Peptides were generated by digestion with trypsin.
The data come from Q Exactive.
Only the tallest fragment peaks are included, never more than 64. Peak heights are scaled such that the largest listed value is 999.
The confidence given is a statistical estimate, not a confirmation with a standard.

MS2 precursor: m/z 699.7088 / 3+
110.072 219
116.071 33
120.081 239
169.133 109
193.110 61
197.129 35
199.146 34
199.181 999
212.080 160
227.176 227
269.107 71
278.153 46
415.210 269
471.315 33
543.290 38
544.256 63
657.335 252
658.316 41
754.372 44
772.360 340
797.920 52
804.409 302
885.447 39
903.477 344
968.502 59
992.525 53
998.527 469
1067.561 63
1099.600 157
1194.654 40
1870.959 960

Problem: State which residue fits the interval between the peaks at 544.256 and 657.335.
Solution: Gap: 113.079 | Match: leucine or isoleucine (L/I) | Residue mass: 113.084

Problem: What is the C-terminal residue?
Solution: K (lysine).

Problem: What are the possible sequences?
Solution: LISAIRDNDPVVFLEHMK (prob. 99%)

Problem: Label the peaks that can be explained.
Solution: 110.07 [imm(H)], 120.08 [imm(F)], 169.13 [internal-PV-CO], 197.13 [internal-PV], 199.15 [internal-VV], 199.18 [a2], 227.18 [b2], 269.11 [internal-HM], 278.15 [y2], 415.21 [y3], 544.26 [y4], 657.34 [y5], 804.41 [y6], 903.48 [y7], 992.53 [y17²⁺], 998.53 [b9], 1099.60 [y9], 1194.65 [b11], 1870.96 [y16]

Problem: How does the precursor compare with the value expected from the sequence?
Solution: The expected m/z is 699.7102, making the error -2.0 ppm.